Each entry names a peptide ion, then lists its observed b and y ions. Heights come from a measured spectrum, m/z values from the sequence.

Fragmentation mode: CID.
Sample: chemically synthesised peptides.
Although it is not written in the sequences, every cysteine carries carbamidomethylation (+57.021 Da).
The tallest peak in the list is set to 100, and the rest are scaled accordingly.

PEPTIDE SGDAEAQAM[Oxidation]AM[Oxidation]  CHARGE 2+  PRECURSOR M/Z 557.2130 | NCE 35
948.373[15] (b10) / 877.336[31] (b9) / 854.338[3] (y8) / 783.301[13] (y7) / 730.300[21] (b8)
659.263[75] (b7) / 654.259[59] (y6) / 583.221[41] (y5) / 531.205[38] (b6) / 460.167[43] (b5)
455.163[100] (y4) / 384.126[28] (y3) / 331.125[6] (b4) / 260.088[5] (b3) / 237.090[20] (y2)
166.053[3] (y1)

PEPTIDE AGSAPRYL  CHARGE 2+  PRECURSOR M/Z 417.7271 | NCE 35
706.388[9] (y6) / 703.352[2] (b7) / 619.356[9] (y5) / 548.319[100] (y4) / 353.698[16] (y6++)
287.135[19] (b4) / 274.663[12] (y4++) / 216.098[5] (b3)

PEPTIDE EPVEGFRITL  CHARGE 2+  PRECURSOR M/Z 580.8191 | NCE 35
1031.588[1] (y9) / 1029.536[6] (b9) / 934.536[4] (y8) / 835.467[45] (y7) / 815.405[1] (b7)
706.425[74] (y6) / 659.304[2] (b6) / 649.403[17] (y5) / 516.298[15] (y9++) / 515.272[43] (b9++)
512.235[3] (b5) / 502.335[100] (y4) / 467.771[29] (y8++) / 464.748[2] (b8++) / 455.214[5] (b4)
418.237[4] (y7++) / 346.234[9] (y3) / 326.171[2] (b3) / 233.150[28] (y2) / 227.103[3] (b2)

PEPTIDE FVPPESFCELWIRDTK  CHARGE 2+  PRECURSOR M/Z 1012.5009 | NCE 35
1777.858[2] (y14) / 1776.841[3] (b14) / 1680.805[2] (y13) / 1454.710[1] (y11) / 889.433[100] (y14++)
840.906[1] (y13++) / 818.452[1] (y6)

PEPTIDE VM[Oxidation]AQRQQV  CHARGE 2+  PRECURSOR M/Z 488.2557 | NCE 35
876.436[1] (y7) / 858.425[1] (b7) / 730.366[32] (b6) / 729.400[57] (y6) / 658.363[9] (y5)
602.308[8] (b5) / 530.305[13] (y4) / 446.207[5] (b4) / 438.721[15] (y7++) / 429.716[100] (b7++)
374.203[16] (y3) / 365.687[6] (b6++) / 318.148[6] (b3) / 247.111[23] (b2) / 246.145[4] (y2)

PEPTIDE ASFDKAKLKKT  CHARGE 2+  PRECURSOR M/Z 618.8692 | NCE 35
989.578[25] (b9) / 931.594[2] (y8) / 861.483[16] (b8) / 816.567[12] (y7) / 748.399[9] (b7)
688.472[6] (y6) / 583.351[9] (y10++) / 559.340[100] (b10++) / 549.267[5] (b5) / 539.835[14] (y9++)
495.293[25] (b9++) / 489.340[4] (y4) / 466.300[3] (y8++) / 421.172[7] (b4) / 408.787[2] (y7++)
376.255[3] (y3) / 248.160[9] (y2)

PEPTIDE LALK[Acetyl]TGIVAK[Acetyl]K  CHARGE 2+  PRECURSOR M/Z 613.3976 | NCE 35
1079.682[26] (b10) / 1041.667[11] (y9) / 928.583[27] (y8) / 909.577[10] (b9) / 838.540[22] (b8)
758.477[86] (y7) / 739.471[14] (b7) / 657.429[51] (y6) / 626.387[3] (b6) / 600.408[8] (y5)
569.366[17] (b5) / 556.856[6] (y10++) / 521.337[100] (y9++) / 487.324[34] (y4) / 468.318[29] (b4)
464.795[9] (y8++) / 388.255[37] (y3) / 317.218[12] (y2) / 298.213[6] (b3) / 185.128[3] (b2)